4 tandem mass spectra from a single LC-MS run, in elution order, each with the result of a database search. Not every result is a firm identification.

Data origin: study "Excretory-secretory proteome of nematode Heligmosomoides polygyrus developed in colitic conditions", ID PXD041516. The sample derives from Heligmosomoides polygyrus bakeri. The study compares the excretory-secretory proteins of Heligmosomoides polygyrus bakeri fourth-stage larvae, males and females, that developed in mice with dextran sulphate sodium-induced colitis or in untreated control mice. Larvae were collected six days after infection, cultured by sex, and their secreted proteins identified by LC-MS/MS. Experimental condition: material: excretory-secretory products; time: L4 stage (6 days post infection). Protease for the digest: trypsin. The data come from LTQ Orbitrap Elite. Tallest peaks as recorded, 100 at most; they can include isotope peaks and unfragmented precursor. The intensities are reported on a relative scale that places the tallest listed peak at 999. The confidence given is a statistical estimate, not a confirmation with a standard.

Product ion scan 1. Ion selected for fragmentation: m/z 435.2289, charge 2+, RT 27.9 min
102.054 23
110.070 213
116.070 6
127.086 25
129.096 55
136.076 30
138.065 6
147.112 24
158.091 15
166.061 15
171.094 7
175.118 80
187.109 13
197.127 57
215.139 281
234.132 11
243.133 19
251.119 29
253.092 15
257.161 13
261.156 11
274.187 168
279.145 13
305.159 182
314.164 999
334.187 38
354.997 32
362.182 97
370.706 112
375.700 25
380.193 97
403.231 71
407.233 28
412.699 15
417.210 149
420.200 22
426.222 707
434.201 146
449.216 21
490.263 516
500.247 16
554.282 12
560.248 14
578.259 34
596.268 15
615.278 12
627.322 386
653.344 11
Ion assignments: 314.164 [y5++] | 426.222 [p-H2O++] | 490.263 [y4+] | 627.322 [y5+] | 215.139 [a2+] | 110.070 [immonium H] | 305.159 [y5-H2O++] | 274.187 [y2+] | 370.706 [y6++] | 362.182 [b3-H2O+] | 380.193 [b3+] | 175.118 [y1+] | 403.231 [y3+] | 578.259 [b5-H2O+] | 102.054 [a1+] | 449.216 [b4-H2O+] | 243.133 [b2+] | 158.091 [y1-NH3+] | 596.268 [b5+] | 257.161 [y2-NH3+]
Plausible peptides:
1. EIHSEVR (confidence 0.99)
PTMs: none
Cleavages seen: 6 of 6
Peptide ends: one end was not made by the enzyme

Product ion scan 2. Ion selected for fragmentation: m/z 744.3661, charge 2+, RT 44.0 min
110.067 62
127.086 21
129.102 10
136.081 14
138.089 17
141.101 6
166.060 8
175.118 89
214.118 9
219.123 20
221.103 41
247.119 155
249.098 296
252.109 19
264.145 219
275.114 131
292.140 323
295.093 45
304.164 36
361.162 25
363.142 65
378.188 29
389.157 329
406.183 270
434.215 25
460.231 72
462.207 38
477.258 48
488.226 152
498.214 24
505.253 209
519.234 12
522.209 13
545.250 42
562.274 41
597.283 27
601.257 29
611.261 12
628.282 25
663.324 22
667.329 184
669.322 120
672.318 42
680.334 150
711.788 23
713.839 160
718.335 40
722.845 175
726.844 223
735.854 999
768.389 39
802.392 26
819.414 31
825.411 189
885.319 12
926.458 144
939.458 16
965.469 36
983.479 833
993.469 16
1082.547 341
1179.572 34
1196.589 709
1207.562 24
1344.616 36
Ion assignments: 735.854 [p-NH3++] | 983.479 [y9+] | 1196.589 [y11+] | 1082.547 [y10+] | 389.157 [b3-NH3+] | 292.140 [b2+] | 406.183 [b3+] | 264.145 [a2+] | 505.253 [b4+] | 825.411 [y7+] | 667.329 [y12++] | 488.226 [b4-NH3+] | 926.458 [y8+] | 275.114 [b2-NH3+] | 669.322 [y5+] | 175.118 [y1+] | 477.258 [a4+] | 545.250 [b5-NH3+] | 562.274 [b5+] | 768.389 [y6+] | 304.164 [y2+] | 965.469 [y9-H2O+] | 1179.572 [y11-NH3+] | 819.414 [b8+] | 378.188 [a3+] | 802.392 [b8-NH3+] | 663.324 [b6+] | 127.086 [a1+] | 252.109 [internal HN] | 214.118 [internal NV]
Plausible peptides:
1. [+26.0157]-QHNVGTGVYTTER (confidence 0.80)
2. another sequence or form (confidence 0.20)

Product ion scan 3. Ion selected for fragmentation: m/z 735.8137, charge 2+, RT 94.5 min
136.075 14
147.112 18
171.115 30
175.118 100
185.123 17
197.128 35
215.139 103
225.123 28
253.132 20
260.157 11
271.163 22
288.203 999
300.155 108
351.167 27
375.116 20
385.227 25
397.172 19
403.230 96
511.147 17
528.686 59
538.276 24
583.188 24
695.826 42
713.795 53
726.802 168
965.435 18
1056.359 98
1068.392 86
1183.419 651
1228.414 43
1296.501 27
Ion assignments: none
Plausible peptides: unidentified

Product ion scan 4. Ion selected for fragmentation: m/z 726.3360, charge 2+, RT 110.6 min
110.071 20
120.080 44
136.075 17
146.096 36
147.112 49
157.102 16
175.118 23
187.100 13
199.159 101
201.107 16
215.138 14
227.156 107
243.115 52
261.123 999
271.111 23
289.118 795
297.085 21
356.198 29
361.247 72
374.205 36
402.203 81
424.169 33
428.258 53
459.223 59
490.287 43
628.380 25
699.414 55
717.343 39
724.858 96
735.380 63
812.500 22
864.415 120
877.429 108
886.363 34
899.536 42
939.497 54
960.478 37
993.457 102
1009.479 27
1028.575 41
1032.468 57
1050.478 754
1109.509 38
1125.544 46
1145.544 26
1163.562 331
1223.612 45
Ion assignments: 261.123 [a2+] | 289.118 [b2+] | 1050.478 [y9+] | 1163.562 [y10+] | 864.415 [y7+] | 993.457 [y8+] | 402.203 [b3+] | 361.247 [y3+] | 459.223 [b4+] | 1032.468 [y9-H2O+] | 147.112 [y1+] | 120.080 [immonium F] | 490.287 [y4+] | 374.205 [a3+] | 1145.544 [y10-H2O+] | 271.111 [b2-H2O+] | 215.138 [internal TI]
Plausible peptides:
1. [+26.0157]-DFLGEENMETIK (confidence 0.80)
2. another sequence or form (confidence 0.20)